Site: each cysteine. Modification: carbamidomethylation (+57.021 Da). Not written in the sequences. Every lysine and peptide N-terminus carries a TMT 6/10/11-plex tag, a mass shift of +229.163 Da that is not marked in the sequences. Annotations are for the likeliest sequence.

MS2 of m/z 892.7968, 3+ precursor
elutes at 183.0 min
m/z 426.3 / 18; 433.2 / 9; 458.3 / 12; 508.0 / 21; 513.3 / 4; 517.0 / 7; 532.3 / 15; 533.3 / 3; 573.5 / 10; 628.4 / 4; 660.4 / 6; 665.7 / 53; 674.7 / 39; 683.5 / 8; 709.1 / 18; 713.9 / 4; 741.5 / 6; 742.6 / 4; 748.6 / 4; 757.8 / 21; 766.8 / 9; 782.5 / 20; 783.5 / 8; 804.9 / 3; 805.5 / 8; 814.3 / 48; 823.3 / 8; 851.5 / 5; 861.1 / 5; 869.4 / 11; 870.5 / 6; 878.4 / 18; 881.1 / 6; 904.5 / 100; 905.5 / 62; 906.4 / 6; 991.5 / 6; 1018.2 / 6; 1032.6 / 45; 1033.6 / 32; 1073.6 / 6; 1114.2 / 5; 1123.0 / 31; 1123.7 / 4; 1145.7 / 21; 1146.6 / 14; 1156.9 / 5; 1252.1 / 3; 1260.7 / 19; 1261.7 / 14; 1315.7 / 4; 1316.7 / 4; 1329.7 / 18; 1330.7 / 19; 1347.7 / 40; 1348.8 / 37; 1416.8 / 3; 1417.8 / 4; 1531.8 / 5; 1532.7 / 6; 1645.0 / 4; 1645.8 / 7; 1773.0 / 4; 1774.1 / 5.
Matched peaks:
| m/z | ion |
|---|---|
| 433.2 | y3 |
| 458.3 | b2 |
| 508.0 | y8-H2O(2+) or b7-H2O(2+) |
| 532.3 | y4 |
| 533.3 | y4 M+1 |
| 573.5 | y9(2+) or b8(2+) |
| 660.4 | y5 |
| 665.7 | y11(2+) |
| 674.7 | b10(2+) |
| 683.5 | b4 |
| 709.1 | y12(2+) |
| 713.9 | b11-H2O(2+) |
| 766.8 | y13(2+) or b12(2+) |
| 782.5 | b5 |
| 783.5 | b5 M+1 |
| 823.3 | b13(2+) or y14(2+) |
| 851.5 | b6-H2O |
| 869.4 | b6 |
| 870.5 | b6 M+1 |
| 878.4 | b14-H2O(2+) or b14-NH3(2+) |
| 904.5 | y7 |
| 905.5 | y7 M+1 |
| 1032.6 | y8 or b7 |
| 1123.0 | b18(2+) |
| 1145.7 | y9 or b8 |
| 1260.7 | b9 |
| 1261.7 | b9 M+1 |
| 1329.7 | y11 |
| 1330.7 | b10-NH3 |
| 1347.7 | b10 |
| 1348.8 | b10 M+1 |
| 1416.8 | y12 |
| 1417.8 | y12 M+1 |
| 1773.0 | b14 |
| 1774.1 | b14 M+1 |
Interpretation: EVPQVSYLDSPSLQPFQVEER (confidence 0.99)
Molecular formula: C117[13C]4H187N28[15N]O39
Backbone bonds with an ion: 10 of 20
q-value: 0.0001
Source protein: Zinc finger protein 496 (ZNF496, Q96IT1)
Position in protein: 290-310
Taxon: Homo sapiens
Measured neutral mass: 2675.369 Da
Order taken from the database: E1-V2, P3-Q4, Y7-D9, P11-Q14, P15-F16, E19-R21

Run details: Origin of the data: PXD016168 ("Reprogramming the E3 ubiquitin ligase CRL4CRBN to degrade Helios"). Sample source (organism): Homo sapiens. Conditions of this sample: run type: fraction series; strain: Jurkat; material: cells; health: T-cell acute lymphoblastic leukemia cell line; time: 4 hours; tmt channels: vehicle (DMSO) x3, ALV1 1 µM, ALV2 1 µM; fraction: 14. Proteins were subjected to digestion with trypsin. The mass spectrometer used was Orbitrap Fusion Lumos, with CID as the fragmentation method. Low-resolution MS/MS; allow 0.5 m/z on fragment masses.